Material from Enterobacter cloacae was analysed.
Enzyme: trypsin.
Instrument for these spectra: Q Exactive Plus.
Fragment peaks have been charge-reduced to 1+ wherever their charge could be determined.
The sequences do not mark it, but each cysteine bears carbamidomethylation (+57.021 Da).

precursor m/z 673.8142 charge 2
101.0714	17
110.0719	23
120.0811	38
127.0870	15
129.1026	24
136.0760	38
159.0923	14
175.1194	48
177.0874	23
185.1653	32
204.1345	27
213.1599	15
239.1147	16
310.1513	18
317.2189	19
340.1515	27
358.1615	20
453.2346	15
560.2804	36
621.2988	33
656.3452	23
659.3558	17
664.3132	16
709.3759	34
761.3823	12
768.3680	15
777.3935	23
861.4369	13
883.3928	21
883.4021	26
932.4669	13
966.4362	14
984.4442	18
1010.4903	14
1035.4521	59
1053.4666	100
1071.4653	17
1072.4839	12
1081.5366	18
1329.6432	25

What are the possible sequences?
THAPVDFDTSVAS (prob. 0.99)

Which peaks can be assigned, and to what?
| m/z | ion |
|---|---|
| 110.0719 | H immonium |
| 120.0811 | F immonium |
| 177.0874 | y2 |
| 239.1147 | b2 |
| 310.1513 | b3 |
| 621.2988 | b6 |
| 768.3680 | b7 |
| 883.3928 | b8 |
| 966.4362 | b9-H2O |
| 984.4442 | b9 |
| 1053.4666 | b10-H2O |
| 1071.4653 | b10 |

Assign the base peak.
m/z 1053.4666 is assigned as b10-H2O, that is, the first 10 residues (THAPVDFDTS), charge 1+ after loss of water.

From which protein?
Formate acetyltransferase (WP5S18C02_16880, A0A6S5JQE4), residues 68 to 80; it is shared, with other genes numbering 2.

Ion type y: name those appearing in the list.
y2.

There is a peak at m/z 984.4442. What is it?
Assignment for m/z 984.4442: b9, i.e. the first 9 residues (THAPVDFDT), charge 1+.